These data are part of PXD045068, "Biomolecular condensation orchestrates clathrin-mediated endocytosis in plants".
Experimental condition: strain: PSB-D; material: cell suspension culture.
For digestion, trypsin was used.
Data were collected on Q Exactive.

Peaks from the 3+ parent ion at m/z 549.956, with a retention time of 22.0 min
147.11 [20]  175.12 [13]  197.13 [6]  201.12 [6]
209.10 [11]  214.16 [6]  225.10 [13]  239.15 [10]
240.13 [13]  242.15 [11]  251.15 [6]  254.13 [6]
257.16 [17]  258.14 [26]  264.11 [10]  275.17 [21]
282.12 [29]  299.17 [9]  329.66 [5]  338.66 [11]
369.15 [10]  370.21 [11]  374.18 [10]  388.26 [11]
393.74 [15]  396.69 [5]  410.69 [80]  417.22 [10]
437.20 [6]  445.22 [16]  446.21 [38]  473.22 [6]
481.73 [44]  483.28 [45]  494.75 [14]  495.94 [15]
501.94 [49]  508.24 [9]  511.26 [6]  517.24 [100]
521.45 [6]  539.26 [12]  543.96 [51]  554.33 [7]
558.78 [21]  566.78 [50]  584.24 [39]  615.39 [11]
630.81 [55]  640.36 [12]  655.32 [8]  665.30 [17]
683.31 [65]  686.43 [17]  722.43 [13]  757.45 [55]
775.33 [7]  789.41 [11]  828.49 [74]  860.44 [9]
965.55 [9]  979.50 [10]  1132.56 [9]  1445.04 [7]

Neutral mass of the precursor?
The value is 1646.846 Da, the product of (m/z − 1.00728) and 3.

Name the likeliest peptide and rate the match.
{"SGHSSGAVHAAAVQIQK": "99%"}

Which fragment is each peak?
517.24 b12 2+
410.69 b9 2+
828.49 y8
683.31 b8
757.45 y7
630.81 b14 2+
543.96 precursor-H2O 3+
566.78 b13 2+
501.94 y15 3+
483.28 y9 2+
481.73 b11 2+
584.24 b7
446.21 b10 2+
282.12 b3
258.14 y2-NH3
275.17 y2
147.11 y1
257.16 y2-H2O
686.43 y6
665.30 b8-H2O
225.10 int. HS
640.36 y13 2+
209.10 int. HA
615.39 y5
370.21 int. QIQ
242.15 int. QI
388.26 y3
264.11 b3-H2O
369.15 b4
508.24 b12-H2O 2+
1132.56 b13
965.55 y9
299.17 int. AVQ
655.32 a8
437.20 b10-H2O 2+
214.16 int. QI-CO
254.13 a3